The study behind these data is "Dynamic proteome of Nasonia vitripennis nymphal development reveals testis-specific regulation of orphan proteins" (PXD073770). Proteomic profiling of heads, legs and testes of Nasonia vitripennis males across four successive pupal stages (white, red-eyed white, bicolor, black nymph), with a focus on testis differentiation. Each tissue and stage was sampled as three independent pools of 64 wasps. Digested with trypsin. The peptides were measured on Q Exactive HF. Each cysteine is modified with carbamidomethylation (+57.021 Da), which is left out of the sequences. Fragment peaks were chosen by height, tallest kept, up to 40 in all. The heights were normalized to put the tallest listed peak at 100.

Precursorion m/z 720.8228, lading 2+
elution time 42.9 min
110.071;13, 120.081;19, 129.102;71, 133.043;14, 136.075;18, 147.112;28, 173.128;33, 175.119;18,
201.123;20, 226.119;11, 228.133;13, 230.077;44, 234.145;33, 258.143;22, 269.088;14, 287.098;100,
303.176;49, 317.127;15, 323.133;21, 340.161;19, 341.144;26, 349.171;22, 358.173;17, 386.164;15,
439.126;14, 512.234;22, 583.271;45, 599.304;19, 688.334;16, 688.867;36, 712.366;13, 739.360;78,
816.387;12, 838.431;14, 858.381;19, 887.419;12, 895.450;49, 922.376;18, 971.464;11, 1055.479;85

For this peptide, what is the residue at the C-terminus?
The residue is lysine (K).

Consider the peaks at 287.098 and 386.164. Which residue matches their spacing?
Gap 99.066: valine (V), residue mass 99.068.

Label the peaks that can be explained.
129.102 [y1-H2O] | 133.043 [immonium C(cam)] | 136.075 [immonium Y] | 147.112 [y1] | 228.133 [GVA internal] | 230.077 [b2] | 234.145 [y2] | 269.088 [b3-H2O] | 287.098 [b3] | 317.127 [GVC internal] | 349.171 [y3] | 358.173 [a4] | 386.164 [b4] | 512.234 [y4] | 583.271 [y5] | 739.360 [y7] | 838.431 [y8] | 858.381 [b9] | 895.450 [y9] | 1055.479 [y10]

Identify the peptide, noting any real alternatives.
DNGVCGVGVAYDSK (99%)